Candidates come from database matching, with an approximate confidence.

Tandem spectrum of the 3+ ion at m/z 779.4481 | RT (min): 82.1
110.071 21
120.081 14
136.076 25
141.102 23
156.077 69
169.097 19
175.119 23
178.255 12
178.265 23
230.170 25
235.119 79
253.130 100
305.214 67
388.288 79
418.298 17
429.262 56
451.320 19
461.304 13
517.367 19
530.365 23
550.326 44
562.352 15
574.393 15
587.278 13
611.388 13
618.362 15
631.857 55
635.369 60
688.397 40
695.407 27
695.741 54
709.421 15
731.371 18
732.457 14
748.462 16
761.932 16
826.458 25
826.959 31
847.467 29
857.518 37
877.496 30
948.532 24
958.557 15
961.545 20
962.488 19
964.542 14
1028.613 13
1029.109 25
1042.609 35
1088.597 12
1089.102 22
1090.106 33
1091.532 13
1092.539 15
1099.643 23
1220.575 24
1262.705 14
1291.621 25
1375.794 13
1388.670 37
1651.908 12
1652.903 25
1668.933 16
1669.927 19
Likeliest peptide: (tmtpro)-LRAPDLEYLFEK(tmtpro)PH (very strong)
Modified residues: a TMTpro tag on the N-terminus and a TMTpro tag on K12; Calculated mass: 2335.3185 Da; Precursor mass error: +1.7 ppm; Matched intensity: 47%; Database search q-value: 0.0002; Protein match: Succinate dehydrogenase assembly factor 2, mitochondrial (Sdhaf2, Q8C6I2); Position in protein: 151-164; Organism: Mus musculus; Residues the ladder does not order: A3-D5, L6-E7
Ions assigned: 110.071 (immonium H), 120.081 (immonium F), 136.076 (immonium Y), 156.077 (y1), 235.119 (y2-H2O), 253.130 (y2), 305.214 (tag ion), 418.298 (b1), 429.262 (b5++), 550.326 (b7++), 574.393 (b2), 631.857 (b8++), 688.397 (b9++), 709.421 (int FEK(tmtpro)), 761.932 (b10++), 826.458 (b11++), 826.959 (b11++ iso1), 857.518 (b5), 961.545 (y5), 1042.609 (b12++), 1099.643 (b7), 1262.705 (b8), 1375.794 (b9), 1651.908 (b11)

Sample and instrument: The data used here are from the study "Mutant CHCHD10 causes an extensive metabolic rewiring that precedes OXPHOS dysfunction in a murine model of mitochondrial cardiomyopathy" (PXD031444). The sample material stems from Mus musculus. Sample conditions: material: heart. Digestion protease: trypsin. Instrument: Orbitrap Fusion Lumos (fragmentation by HCD).